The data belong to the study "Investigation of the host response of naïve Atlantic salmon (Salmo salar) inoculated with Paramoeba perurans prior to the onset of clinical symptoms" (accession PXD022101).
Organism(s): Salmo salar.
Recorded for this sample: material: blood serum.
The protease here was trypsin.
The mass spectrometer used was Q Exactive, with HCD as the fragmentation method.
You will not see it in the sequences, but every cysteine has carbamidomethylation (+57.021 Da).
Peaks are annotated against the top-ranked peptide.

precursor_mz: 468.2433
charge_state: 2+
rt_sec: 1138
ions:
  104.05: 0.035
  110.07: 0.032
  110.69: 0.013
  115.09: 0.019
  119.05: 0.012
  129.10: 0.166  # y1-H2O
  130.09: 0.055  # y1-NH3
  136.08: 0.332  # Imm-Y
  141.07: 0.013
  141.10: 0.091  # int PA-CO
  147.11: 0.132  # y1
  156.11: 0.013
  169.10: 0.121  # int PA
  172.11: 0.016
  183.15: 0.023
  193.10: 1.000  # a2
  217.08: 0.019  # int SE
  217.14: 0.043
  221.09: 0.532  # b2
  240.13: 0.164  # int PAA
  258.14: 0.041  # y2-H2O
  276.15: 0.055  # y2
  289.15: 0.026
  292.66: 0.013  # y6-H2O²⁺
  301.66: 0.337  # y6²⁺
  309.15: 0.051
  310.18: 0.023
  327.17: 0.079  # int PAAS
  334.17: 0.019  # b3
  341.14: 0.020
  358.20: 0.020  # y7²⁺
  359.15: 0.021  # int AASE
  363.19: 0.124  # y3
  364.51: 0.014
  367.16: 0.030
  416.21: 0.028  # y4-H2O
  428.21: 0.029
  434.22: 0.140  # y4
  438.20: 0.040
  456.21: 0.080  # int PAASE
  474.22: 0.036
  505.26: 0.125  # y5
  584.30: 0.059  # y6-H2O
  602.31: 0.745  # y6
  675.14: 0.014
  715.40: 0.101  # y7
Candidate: GYLPAASEK
Est. probability: 0.99
Modifications: none | Precursor mass error: -4.2 ppm | Explained intensity: 90% | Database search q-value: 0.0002 | Order not shown by the fragments: G1-Y2